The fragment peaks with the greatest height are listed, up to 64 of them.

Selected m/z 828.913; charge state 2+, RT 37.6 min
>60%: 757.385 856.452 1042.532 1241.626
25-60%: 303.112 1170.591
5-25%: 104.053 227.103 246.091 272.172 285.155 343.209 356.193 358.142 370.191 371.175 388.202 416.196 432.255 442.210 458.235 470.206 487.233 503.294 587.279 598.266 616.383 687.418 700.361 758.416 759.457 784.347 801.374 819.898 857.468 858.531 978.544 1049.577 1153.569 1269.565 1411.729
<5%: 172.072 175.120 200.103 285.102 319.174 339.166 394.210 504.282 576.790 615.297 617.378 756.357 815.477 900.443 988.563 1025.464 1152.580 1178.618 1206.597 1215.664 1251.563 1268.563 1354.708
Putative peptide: MNGLAQWVGIEDAPR (confidence 0.99)
Modifications: none
Elemental formula: C72H113N21O22S
Calculated monoisotopic mass: 1655.8090 Da
Matched intensity: 75%
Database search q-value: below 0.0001
Source protein: Putative membrane protein (Celly_1318, F0RHA4)
Neutral mass: 1655.811 Da
Peak labels: y7 = 757.385 | y9 = 1042.532 | y8 = 856.452 | y11 = 1241.626 | y10 = 1170.591 | b3 = 303.112 | y3 = 343.209 | y5 = 587.279 | a4 = 388.202 | b2 = 246.091 | y10-NH3 = 1153.569 | Imm-M = 104.053 | y2 = 272.172 | y6 = 700.361 | NGL internal = 285.155 | y13 = 1411.729 | NGLA internal = 356.193 | y4 = 458.235 | b4 = 416.196 | b7-NH3 = 784.347 | b5-NH3 = 470.206 | b7 = 801.374 | b6-NH3 = 598.266 | b5 = 487.233 | y7-H2O++ = 370.191 | prec-H2O++ = 819.898 | AQ internal = 200.103 | b6 = 615.297 | b8 = 900.443 | b3-H2O = 285.102 | y12 = 1354.708 | NG internal = 172.072 | y10-H2O++ = 576.790 | y10-H2O = 1152.580 | y1 = 175.120
Probably mixed in: ADGNPNTHAFVGSPEMVAAIAISGR, 3+, precursor 828.08. Ions: y3 = 319.174 | y4 = 432.255 | y5 = 503.294 | y6 = 616.383 | y7 = 687.418 | y10 = 988.563 | b13 = 1268.563

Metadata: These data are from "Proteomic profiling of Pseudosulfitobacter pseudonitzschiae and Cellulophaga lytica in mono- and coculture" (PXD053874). The study covers Cellulophaga lytica and Pseudosulfitobacter pseudonitzschiae. The sample: material: cells from agar colonies; medium: RMAR agar (1.2% agar). Proteins were cut into peptides with trypsin. Spectra from Orbitrap Exploris 480, fragmentation method HCD.